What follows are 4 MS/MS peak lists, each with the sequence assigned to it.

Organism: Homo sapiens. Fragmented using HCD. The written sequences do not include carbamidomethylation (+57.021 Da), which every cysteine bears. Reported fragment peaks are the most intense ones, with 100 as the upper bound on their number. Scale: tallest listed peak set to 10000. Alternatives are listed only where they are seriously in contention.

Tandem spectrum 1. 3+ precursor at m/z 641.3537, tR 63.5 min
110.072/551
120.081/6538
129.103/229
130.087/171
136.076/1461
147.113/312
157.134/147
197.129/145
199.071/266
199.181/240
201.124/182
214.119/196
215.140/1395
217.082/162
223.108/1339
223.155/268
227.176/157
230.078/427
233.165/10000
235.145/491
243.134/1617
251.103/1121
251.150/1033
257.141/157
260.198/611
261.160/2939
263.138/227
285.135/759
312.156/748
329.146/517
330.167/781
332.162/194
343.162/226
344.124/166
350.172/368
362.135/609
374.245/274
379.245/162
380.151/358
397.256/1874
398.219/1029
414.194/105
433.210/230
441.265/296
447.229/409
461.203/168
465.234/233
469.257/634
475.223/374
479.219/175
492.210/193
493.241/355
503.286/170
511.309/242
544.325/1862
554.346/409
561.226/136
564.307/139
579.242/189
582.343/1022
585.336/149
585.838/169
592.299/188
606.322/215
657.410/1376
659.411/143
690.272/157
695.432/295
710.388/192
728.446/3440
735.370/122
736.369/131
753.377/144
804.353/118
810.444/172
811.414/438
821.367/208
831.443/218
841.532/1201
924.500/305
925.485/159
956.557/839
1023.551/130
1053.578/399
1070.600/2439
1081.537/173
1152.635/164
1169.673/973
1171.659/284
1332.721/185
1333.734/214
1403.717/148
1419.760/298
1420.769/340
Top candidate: FILESYVNDIALFHLK
How sure: 99%
Identified fragments: 147.113 y1, 260.198 y2, 397.256 y3, 544.325 y4, 657.410 y5, 728.446 y6, 841.532 y7, 956.557 y8, 1070.600 y9, 1169.673 y10, 585.336 y10 2+, 1332.721 y11, 1419.760 y12, 710.388 y12 2+, 831.443 y14 2+, 261.160 b2, 374.245 b3, 503.286 b4, 753.377 b6, 1081.537 b9, 129.103 y1-H2O, 130.087 y1-NH3, 379.245 y3-H2O, 1053.578 y9-NH3, 1152.635 y10-NH3, 735.370 b6-H2O, 233.165 a2, 199.071 int(ES-H2O), 199.181 int(IL-CO), 214.119 int(VN), 215.140 int(LE-CO), 217.082 int(ES), 223.108 int(SY-CO), 223.155 int(HL-CO), 227.176 int(IL), 230.078 int(ND), 235.145 int(YV-CO), 243.134 int(LE), 251.103 int(SY), 251.150 int(HL), 257.141 int(FH-CO), 263.138 int(YV), 285.135 int(FH), 312.156 int(LES-H2O), 329.146 int(VND), 330.167 int(LES), 332.162 int(SYV-H2O), 343.162 int(NDI), 350.172 int(SYV), 398.219 int(LFH), 469.257 int(ALFH), 492.210 int(YVND), 110.072 immonium H, 120.081 immonium F, 136.076 immonium Y, 585.838 y10 2+ isotope, 1333.734 y11 isotope, 1420.769 y12 isotope

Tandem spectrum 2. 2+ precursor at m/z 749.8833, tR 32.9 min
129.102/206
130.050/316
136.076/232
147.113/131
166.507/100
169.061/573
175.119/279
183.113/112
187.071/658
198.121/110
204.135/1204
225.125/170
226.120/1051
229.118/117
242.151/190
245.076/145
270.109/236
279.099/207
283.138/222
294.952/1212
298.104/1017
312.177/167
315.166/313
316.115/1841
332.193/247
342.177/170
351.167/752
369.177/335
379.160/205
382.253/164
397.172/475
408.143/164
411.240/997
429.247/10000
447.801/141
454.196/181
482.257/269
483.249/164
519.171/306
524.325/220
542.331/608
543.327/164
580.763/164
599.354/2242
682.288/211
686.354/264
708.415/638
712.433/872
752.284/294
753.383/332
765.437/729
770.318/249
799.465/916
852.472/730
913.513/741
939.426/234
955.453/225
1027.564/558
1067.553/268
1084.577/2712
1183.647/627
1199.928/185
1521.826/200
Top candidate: EGEVGNNSLGLPQGK
How sure: 99%
Identified fragments: 147.113 y1, 204.135 y2, 332.193 y3, 429.247 y4, 542.331 y5, 599.354 y6, 712.433 y7, 799.465 y8, 913.513 y9, 1027.564 y10, 1084.577 y11, 1183.647 y12, 187.071 b2, 316.115 b3, 129.102 y1-H2O, 315.166 y3-NH3, 1067.553 y11-NH3, 169.061 b2-H2O, 298.104 b3-H2O, 397.172 b4-H2O, 454.196 b5-H2O, 939.426 b10-H2O, 226.120 int(PQ), 229.118 int(EV), 283.138 int(PQG)

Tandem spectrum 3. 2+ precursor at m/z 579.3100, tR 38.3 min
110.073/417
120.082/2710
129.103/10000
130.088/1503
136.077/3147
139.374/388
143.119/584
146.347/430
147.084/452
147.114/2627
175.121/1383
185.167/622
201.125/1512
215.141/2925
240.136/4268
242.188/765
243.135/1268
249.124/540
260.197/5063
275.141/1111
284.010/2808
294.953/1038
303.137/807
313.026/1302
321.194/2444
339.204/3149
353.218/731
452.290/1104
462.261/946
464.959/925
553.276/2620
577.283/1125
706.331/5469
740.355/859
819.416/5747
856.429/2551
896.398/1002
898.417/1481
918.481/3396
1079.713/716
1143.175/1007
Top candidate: (pyro)-QKVLEDSDLK
How sure: 90%
Identified fragments: 147.114 y1, 260.197 y2, 462.261 y4, 577.283 y5, 706.331 y6, 819.416 y7, 918.481 y8, 240.136 b2, 339.204 b3, 452.290 b4, 898.417 b8, 129.103 y1-H2O, 130.088 y1-NH3, 242.188 y2-H2O, 321.194 b3-H2O, 215.141 int(LE-CO), 243.135 int(LE)

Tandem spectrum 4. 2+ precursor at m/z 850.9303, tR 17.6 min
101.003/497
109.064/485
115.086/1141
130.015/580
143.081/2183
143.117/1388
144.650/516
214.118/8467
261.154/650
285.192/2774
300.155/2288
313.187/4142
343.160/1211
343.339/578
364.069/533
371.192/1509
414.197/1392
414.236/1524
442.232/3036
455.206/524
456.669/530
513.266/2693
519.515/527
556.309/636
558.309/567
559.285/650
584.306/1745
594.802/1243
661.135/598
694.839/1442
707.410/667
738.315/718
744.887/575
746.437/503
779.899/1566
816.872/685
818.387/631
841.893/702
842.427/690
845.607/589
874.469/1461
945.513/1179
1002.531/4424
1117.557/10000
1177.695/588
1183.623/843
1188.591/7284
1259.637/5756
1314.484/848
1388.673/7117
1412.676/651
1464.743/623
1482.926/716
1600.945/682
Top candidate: AAAVEAAN(deam)GAEQTRVNK
How sure: 99%
Identified fragments: 261.154 y2, 874.469 y7, 945.513 y8, 1002.531 y9, 1117.557 y10, 559.285 y10 2+, 1188.591 y11, 594.802 y11 2+, 1259.637 y12, 1388.673 y13, 694.839 y13 2+, 779.899 y15 2+, 143.081 b2, 214.118 b3, 313.187 b4, 442.232 b5, 513.266 b6, 584.306 b7, 115.086 a2, 285.192 a4, 414.236 a5, 556.309 a7, 842.427 prec-NH3 2+, 300.155 int(AVE), 371.192 int(AAVE)